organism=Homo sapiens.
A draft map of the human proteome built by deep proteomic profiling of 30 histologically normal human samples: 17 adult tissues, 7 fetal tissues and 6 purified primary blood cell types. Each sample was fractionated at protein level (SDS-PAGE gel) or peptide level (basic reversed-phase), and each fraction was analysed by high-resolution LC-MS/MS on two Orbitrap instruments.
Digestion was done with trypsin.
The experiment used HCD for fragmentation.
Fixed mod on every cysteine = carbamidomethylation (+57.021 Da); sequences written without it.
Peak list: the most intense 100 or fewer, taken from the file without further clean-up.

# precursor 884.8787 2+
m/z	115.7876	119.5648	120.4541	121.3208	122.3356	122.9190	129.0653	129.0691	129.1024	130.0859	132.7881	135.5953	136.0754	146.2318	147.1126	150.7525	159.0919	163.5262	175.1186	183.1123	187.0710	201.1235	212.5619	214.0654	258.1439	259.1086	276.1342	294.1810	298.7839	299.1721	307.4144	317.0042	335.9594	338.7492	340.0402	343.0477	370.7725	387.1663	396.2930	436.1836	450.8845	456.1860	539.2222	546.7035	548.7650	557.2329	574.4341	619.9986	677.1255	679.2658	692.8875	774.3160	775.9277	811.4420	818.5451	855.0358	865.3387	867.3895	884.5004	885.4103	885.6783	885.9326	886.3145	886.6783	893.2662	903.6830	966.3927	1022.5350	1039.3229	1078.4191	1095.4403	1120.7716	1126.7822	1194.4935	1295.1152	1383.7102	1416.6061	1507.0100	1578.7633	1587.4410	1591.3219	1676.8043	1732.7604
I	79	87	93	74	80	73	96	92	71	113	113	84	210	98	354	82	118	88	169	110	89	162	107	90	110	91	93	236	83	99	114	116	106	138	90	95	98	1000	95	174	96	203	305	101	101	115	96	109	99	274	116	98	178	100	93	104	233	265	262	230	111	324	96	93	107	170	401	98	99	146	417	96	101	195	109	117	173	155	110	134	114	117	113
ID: (-17.03)-QFQSTVETWDQCEK (very high)
Mods: cyclisation to pyroglutamate on the N-terminus
Calculated mass: 1767.7410 Da
Mass error: +1.0 ppm
Explained intensity: 35%
Backbone bonds with an ion: 9 of 13
Protein: Nesprin-2 (SYNE2, Q8WXH0)
Position in protein: 5804-5817
Organism: Homo sapiens
Observed mass: 1767.743 Da
Order not fixed by the main ion series: Q1-F2, S4-T5, D10-Q11, C12-E13
Interpreted peaks: 129.10 is y1-H2O, 130.09 is y1-NH3, 147.11 is y1, 159.09 is W immonium, 258.14 is y2-H2O, 259.11 is b2, 387.17 is b3, 436.18 is y3, 456.19 is b4-H2O, 539.22 is y8-H2O++, 557.23 is b5-H2O, 679.27 is y5, 865.34 is y6, 966.39 is y7, 1078.42 is y8-NH3, 1095.44 is y8, 1194.49 is y9